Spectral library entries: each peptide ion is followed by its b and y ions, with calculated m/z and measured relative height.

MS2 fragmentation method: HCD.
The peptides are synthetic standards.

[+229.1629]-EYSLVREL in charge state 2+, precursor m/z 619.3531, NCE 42
132.102 12 y1
359.213 43 b1
417.246 12 y3
489.285 25 b6^2
516.314 14 y4
522.276 32 b2
553.806 12 b7^2
609.308 100 b3
629.398 4 y5
716.430 13 y6
722.392 95 b4
821.461 34 b5
879.493 35 y7

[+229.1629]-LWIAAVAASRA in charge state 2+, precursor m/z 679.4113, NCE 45
246.156 7 y2
333.188 8 y3
343.254 100 b1
404.225 14 y4
415.248 4 y9^2
475.262 7 y5
529.334 54 b2
574.331 13 y6
642.418 39 b3
645.368 26 y7
713.455 56 b4
716.405 22 y8
784.492 56 b5
829.489 16 y9
883.560 10 b6
954.597 9 b7
1015.568 23 y10

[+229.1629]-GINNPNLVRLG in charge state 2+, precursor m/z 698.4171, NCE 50
189.123 7 y2
287.192 100 b1
345.224 16 y3
400.276 49 b2
444.293 12 y4
514.319 82 b3
557.377 9 y5
628.362 98 b4
671.420 3 y6
725.414 5 b5
768.473 12 y7
839.457 22 b6

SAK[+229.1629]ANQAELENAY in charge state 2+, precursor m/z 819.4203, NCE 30
182.081 10 y1
253.118 14 y2
367.161 18 y3
415.240 10 b6^2
450.759 10 b7^2
515.280 54 b8^2
516.334 36 b3
571.822 30 b9^2
587.371 25 b4
636.343 33 b10^2
693.365 19 b11^2
701.414 51 b5
728.883 79 b12^2
829.473 51 b6
900.510 48 b7
1029.553 100 b8
1142.637 56 b9
1271.679 49 b10

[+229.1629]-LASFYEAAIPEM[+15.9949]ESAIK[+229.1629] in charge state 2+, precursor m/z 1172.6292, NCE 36
343.254 27 b1
376.276 42 y1
414.291 26 b2
489.360 17 y2
501.323 23 b3
560.397 6 y3
647.429 21 y4
648.392 31 b4
776.472 4 y5
811.455 28 b5
923.507 5 y6
940.498 57 b6
1011.535 54 b7
1082.572 100 b8
1149.602 37 y8
1195.656 80 b9

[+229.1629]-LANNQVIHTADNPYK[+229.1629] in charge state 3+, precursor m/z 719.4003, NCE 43
318.700 4 y3^2
343.254 93 b1
376.276 72 y1
414.291 60 b2
528.334 63 b3
539.339 21 y2
636.392 60 y3
642.377 58 b4
750.435 18 y4
770.436 100 b5
865.462 5 y5
869.504 46 b6
936.499 4 y6
982.588 13 b7
1037.547 5 y7

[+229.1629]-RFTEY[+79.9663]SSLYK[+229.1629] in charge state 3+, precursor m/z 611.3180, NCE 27
193.639 3 b1^2
267.173 6 b2^2
270.173 4 y2^2
317.697 19 b3^2
326.715 3 y3^2
376.276 40 y1
382.219 27 b4^2
503.733 27 b5^2
539.339 100 y2
547.250 30 b6^2
590.766 56 b7^2
647.308 60 b8^2
652.423 24 y3
728.839 24 b9^2
739.455 14 y4
826.487 10 y5
1069.517 6 y6
1198.559 3 y7
1293.608 3 b8

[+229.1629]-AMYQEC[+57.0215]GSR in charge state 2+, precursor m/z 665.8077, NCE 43
175.119 59 y1
262.151 7 y2
301.207 86 b1
319.172 18 y3
432.248 100 b2
479.203 47 y4
595.311 67 b3
608.246 12 y5
723.370 42 b4
736.304 9 y6
852.412 20 b5
899.368 13 y7
1012.443 4 b6
1030.408 17 y8
1069.464 2 b7

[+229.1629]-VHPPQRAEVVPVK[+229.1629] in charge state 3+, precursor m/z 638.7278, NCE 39
233.652 3 b2^2
282.179 5 b3^2
286.702 4 y3^2
329.239 100 b1
376.276 69 y1
394.734 6 b5^2
466.298 82 b2
472.785 3 b6^2
475.344 18 y2
563.350 3 b3
572.397 92 y3
572.825 19 b8^2
622.359 5 b9^2
671.465 18 y4
671.893 4 b10^2
676.417 6 y10^2
724.943 22 y11^2
770.534 3 y5
793.472 4 y12^2
970.613 3 y7
1144.642 6 b8
1342.779 2 b10
1351.826 3 y10
1448.879 3 y11

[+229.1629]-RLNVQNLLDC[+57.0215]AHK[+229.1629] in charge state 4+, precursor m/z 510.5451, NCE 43
193.639 2 b1^2
257.171 35 y2^2
292.690 4 y3^2
307.203 4 b3^2
356.737 4 b4^2
372.705 5 y4^2
376.276 76 y1
386.271 5 b1
420.766 25 b5^2
430.218 2 y5^2
476.261 1 y10^3
477.788 100 b6^2
486.760 3 y6^2
499.355 1 b2
513.335 34 y2
534.330 34 b7^2
584.372 10 y3
590.872 9 b8^2
613.398 3 b3
648.385 34 b9^2
712.467 2 b4
728.401 4 b10^2
744.402 3 y4
840.525 3 b5
859.429 3 y5
954.568 6 b6
1067.652 2 b7
1295.763 1 b9